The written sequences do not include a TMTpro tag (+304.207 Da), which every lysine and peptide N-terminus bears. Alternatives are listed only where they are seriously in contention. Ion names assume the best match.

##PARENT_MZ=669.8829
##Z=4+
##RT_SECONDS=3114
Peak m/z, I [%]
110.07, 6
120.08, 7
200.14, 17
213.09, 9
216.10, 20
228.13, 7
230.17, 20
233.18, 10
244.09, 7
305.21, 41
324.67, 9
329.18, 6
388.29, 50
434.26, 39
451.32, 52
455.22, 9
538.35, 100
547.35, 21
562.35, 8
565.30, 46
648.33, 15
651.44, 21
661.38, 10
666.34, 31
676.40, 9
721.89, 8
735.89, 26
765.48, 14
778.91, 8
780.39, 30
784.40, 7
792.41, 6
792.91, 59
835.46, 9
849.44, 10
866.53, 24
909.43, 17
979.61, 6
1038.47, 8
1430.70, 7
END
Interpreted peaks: {"int NI-CO": 200.14, "int TN": 216.10, "int NI": 228.13, "int NE": 244.09, "cleaved tag": 305.21, "int ITN": 329.18, "b1": 434.26, "y1": 451.32, "y2": 538.35, "int KN": 547.35, "int EK": 562.35, "b2": 565.30, "b3-H2O": 648.33, "y3": 651.44, "b3": 666.34, "int EKN": 676.40, "b7^2+": 735.89, "y4": 765.48, "b4": 780.39, "b8-NH3^2+": 784.40, "b8^2+": 792.91, "y5": 866.53, "b5": 909.43, "y6": 979.61, "b6": 1038.47}
Peptide call: EMTNEEKNIITNLSK
Estimated probability: 0.99
Formula: C97[13C]21H201N23[15N]6O37S | Share of listed intensity explained: 78% | Bonds covered: 14 of 14 | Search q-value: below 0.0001 | Protein match: DNA topoisomerase 1 (TOP1, P11387) | Taxon: Homo sapiens

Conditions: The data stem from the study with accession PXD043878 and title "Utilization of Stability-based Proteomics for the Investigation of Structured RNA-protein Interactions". The biological material was derived from Homo sapiens. The protease here was trypsin. Fragmentation was carried out by HCD, with Orbitrap Exploris 480 as the instrument.